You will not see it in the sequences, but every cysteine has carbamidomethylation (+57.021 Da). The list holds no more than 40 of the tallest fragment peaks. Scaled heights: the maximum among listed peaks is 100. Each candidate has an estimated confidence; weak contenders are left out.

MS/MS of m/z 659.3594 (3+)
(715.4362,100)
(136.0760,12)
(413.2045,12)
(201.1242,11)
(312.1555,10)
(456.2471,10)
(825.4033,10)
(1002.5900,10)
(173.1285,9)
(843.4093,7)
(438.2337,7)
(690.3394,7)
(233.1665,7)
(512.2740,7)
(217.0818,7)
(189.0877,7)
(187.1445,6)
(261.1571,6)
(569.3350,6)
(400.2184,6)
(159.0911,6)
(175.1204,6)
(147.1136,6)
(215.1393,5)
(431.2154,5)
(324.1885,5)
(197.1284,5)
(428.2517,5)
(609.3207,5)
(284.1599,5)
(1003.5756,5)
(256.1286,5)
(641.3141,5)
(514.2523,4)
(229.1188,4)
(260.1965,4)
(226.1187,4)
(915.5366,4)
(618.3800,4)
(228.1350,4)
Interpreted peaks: [(147.11, "y1 +K"), (260.20, "y2 +I"), (187.14, "y3 2+ +L"), (618.38, "y6 +GTS"), (715.44, "y7 +P"), (915.54, "y9 +SI"), (1002.59, "y10 +S"), (217.08, "b2 +DT"), (431.22, "b4 +IT"), (312.16, "b3-H2O"), (413.20, "b4-H2O"), (512.27, "b5-H2O"), (641.31, "b6-H2O"), (843.41, "b8-H2O"), (189.09, "a2"), (173.13, "int(TV-CO)"), (197.13, "int(TI-H2O)"), (201.12, "int(TV)"), (215.14, "int(TI)"), (229.12, "int(VE)"), (256.13, "int(PGT)"), (456.25, "int(PGTSL)")]
Best candidate: DTITVETTISSIPGTSLIK (confidence 0.90)
Theoretical neutral mass: 1975.0725 Da
Precursor error: -8.2 ppm
Share of listed intensity explained: 69%
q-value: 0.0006
Source protein: FAD-binding FR-type domain-containing protein (SMACR_03719, A0A8S9A0X8)
Residues the ladder does not order: D1-T2, I3-T4, V5-I9, S11-I12, G14-S16

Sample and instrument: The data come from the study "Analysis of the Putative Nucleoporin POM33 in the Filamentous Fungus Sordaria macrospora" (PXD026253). Origin (species): Sordaria macrospora. Experimental condition: material: mycelium; medium: biomalt maize medium (BMM), liquid; time: 3 days growth; extract: anti-TagRFP-T pulldown, in-gel tryptic digest. The digestion used trypsin. Data acquired on Q Exactive HF. Multiply charged fragments may be listed at their singly charged m/z, since the data were charge-deconvoluted.